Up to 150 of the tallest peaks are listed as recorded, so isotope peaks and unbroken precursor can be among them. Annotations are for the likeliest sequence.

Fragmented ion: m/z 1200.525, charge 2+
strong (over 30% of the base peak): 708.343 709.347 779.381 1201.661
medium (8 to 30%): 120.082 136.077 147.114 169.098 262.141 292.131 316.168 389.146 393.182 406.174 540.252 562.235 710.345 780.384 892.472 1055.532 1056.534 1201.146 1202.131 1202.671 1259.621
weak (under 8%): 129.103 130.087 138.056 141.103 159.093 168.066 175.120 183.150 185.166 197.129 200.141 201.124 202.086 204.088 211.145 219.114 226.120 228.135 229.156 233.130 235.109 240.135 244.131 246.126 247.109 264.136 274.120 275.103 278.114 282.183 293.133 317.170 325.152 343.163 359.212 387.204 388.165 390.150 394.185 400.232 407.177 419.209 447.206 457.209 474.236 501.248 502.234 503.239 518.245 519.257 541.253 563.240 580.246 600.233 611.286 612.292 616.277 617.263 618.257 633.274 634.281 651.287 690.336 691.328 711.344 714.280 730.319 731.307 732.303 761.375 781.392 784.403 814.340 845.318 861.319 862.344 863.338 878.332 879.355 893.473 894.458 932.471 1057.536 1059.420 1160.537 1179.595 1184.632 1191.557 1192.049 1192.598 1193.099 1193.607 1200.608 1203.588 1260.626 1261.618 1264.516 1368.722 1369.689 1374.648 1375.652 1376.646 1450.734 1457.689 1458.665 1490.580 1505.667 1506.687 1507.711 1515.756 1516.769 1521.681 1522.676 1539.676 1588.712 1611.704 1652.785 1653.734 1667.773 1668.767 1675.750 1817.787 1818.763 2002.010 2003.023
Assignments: 147.114 y1+ +K; 262.141 y2+ +D; 393.182 y3+ +M; 540.252 y4+ +F; 611.286 y5+ +A; 708.343 y6+ +P; 779.381 y7+ +A; 892.472 y8+ +I; 1055.532 y9+ +Y; 1259.621 y11+ +GF; 1374.648 y12+ +D; 1521.681 y13+ +M[Oxidation]; 292.131 b2+ +QY; 406.174 b3+ +N; 519.257 b4+ +L; 129.103 y1-H2O+; 130.087 y1-NH3+; 244.131 y2-H2O+; 690.336 y6-H2O+; 761.375 y7-H2O+; 1457.689 y13-CH4SO+; 1817.787 y16-CH4SO+; 274.120 b2-H2O+; 275.103 b2-NH3+; 388.165 b3-H2O+; 389.146 b3-NH3+; 501.248 b4-H2O+; 502.234 b4-NH3+; 616.277 b5-H2O+; 617.263 b5-NH3+; 730.319 b6-H2O+; 731.307 b6-NH3+; 862.344 b7-NH3+; 1490.580 b12-H2O+; 264.136 a2+; 141.103 int(AP-CO); 169.098 int(AP); 200.141 int(NL-CO); 219.114 int(AF); 228.135 int(NL); 240.135 int(APA); 278.114 int(YN); 282.183 int(IAP); 316.168 int(PAF); 343.163 int(NLD); 387.204 int(APAF); 447.206 int(PAFM); 457.209 int(NLDN); 562.235 int(PAFMD); 120.082 imm(F); 136.077 imm(Y); 293.133 b2+ 13C; 317.170 int(PAF) 13C; 390.150 b3-NH3+ 13C; 394.185 y3+ 13C; 407.177 b3+ 13C; 503.239 b4-NH3+ 13C; 541.253 y4+ 13C; 563.240 int(PAFMD) 13C; 612.292 y5+ 13C; 709.347 y6+ 13C; 710.345 y6+ 13C2; 711.344 y6+ 13C3; 780.384 y7+ 13C; 781.392 y7+ 13C2; 893.473 y8+ 13C; 1056.534 y9+ 13C; 1057.536 y9+ 13C2; 1260.626 y11+ 13C; 1375.652 y12+ 13C; 1376.646 y12+ 13C2; 1522.676 y13+ 13C
Ranked matches:
1. QYNLDNMM[Oxidation]DGFYIAPAFMDK [very strong, 98%]
Chemical formula: C107H154N24O33S3; Monoisotopic mass: 2399.0272 Da; Bond coverage: 15 of 19; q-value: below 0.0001; Neutral mass: 2399.035 Da

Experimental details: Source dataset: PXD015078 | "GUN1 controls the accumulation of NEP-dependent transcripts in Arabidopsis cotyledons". The sample was obtained from Arabidopsis thaliana. Conditions of this sample: strain: Col-0; genotype: wild type; material: seedlings (cotyledons); treatment: lincomycin; time: 6 days after sowing; extract: soluble protein fraction. Cleaved with trypsin. Instrument used: Q Exactive.